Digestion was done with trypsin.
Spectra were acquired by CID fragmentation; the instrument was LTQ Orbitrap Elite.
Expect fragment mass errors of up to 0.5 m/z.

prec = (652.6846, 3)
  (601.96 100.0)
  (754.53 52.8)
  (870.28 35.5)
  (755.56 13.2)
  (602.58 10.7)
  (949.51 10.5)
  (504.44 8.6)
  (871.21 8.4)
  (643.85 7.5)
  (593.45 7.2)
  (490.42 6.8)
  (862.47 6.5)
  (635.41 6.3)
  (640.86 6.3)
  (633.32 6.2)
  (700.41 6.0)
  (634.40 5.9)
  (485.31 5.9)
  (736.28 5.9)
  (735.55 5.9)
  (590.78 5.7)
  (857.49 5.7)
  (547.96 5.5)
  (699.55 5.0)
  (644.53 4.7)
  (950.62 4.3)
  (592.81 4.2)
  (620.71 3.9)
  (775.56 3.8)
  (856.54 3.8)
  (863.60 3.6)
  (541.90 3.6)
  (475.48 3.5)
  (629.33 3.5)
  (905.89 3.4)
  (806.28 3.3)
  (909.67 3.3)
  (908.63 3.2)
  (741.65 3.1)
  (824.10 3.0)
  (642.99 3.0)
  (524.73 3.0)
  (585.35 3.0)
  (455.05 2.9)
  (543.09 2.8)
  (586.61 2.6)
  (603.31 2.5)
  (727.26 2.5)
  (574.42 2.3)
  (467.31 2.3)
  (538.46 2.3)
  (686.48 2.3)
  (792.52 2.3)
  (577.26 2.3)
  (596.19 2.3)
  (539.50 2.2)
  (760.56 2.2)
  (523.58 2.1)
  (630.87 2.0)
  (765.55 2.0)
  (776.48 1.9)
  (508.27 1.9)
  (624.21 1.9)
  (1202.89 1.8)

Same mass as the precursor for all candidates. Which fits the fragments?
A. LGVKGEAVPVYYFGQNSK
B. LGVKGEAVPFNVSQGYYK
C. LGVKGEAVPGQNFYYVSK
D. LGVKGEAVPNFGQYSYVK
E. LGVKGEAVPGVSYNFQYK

Answer: E

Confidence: 99%
Peaks accounted for: 504.44 (b11^2); 585.35 (y4); 601.96 (y10^2); 699.55 (y5); 754.53 (b8); 755.56 (b8 iso1); 862.47 (y6); 863.60 (y6 iso1); 908.63 (b10); 949.51 (y7); 950.62 (y7 iso1)